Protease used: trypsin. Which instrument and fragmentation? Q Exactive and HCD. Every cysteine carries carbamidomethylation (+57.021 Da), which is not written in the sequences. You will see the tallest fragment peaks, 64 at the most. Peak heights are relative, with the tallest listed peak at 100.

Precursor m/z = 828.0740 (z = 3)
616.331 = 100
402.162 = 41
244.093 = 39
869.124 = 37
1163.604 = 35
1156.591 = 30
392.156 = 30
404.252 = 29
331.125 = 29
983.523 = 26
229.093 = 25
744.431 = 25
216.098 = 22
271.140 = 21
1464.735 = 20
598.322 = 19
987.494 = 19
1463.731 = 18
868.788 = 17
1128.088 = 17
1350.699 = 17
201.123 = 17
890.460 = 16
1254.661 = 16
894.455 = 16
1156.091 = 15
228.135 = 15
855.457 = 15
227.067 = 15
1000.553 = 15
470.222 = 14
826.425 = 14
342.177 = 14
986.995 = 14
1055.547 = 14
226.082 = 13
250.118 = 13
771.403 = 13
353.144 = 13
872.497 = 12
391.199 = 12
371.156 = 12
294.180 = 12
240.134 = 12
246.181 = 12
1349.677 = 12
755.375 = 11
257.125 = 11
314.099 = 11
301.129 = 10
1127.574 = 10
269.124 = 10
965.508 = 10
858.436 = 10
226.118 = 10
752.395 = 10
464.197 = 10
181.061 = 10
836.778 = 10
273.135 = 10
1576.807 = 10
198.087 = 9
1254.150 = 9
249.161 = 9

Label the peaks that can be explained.
- 246.181: y2
- 404.252: y4
- 616.331: y6
- 744.431: y7
- 872.497: y8
- 1000.553: y9
- 1163.604: y10
- 1349.677: y11
- 1463.731: y12
- 1576.807: y13
- 402.162: b4
- 598.322: y6-H2O
- 855.457: y8-NH3
- 983.523: y9-NH3
- 269.124: b3-H2O
- 331.125: internal-SQD
- 342.177: internal-INN
- 371.156: internal-PDGT
- 391.199: internal-NYL
- 392.156: internal-NNY
- 464.197: internal-NWY
- 470.222: internal-PDGTV
- 1464.735: y12 isotope

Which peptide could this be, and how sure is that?
ASQDINNYLNWYQQKPDGTVK
Match probability: 99%

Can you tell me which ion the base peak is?
At m/z 616.331 the ion is y6, which denotes the last 6 residues (PDGTVK), charge 1+.